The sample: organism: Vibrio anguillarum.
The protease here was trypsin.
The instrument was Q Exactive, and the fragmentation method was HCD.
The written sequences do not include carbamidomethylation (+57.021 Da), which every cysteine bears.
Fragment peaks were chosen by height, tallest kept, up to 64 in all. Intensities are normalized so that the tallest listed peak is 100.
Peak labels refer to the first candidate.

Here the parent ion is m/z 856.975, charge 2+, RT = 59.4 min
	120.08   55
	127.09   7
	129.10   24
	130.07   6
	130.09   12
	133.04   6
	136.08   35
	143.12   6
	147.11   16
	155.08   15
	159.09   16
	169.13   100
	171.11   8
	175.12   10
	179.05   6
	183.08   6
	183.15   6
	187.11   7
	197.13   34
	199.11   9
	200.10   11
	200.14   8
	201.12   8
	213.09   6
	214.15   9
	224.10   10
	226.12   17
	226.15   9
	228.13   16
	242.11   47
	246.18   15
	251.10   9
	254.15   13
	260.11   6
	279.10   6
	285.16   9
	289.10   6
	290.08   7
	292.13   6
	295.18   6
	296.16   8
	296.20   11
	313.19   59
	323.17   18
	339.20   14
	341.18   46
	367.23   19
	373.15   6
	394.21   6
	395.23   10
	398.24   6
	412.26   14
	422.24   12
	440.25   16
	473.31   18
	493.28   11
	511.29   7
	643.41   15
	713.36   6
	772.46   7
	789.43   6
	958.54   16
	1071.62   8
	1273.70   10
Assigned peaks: 129.10 (y1-H2O), 130.09 (y1-NH3), 147.11 (y1), 159.09 (immonium W), 224.10 (b3-H2O), 242.11 (b3), 246.18 (y2), 254.15 (int GPV), 285.16 (int GLN), 296.20 (int PVV), 313.19 (a4), 323.17 (b4-H2O), 341.18 (b4), 367.23 (int PVVA), 373.15 (int WEG), 398.24 (int GLNI), 412.26 (a5), 422.24 (b5-H2O), 440.25 (b5), 473.31 (y4), 493.28 (b6-H2O), 511.29 (b6), 643.41 (y6), 772.46 (y7), 958.54 (y8), 1071.62 (y9), 1273.70 (y11)
Best match: SGPVVAMIWEGLNIVK
Chance of being right: 0.99
Modified residues: none
Theoretical neutral mass: 1711.9331 Da
Bonds covered: 11 of 15
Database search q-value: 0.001
Residues the ladder does not order: S1-P3, G11-L12, N13-I14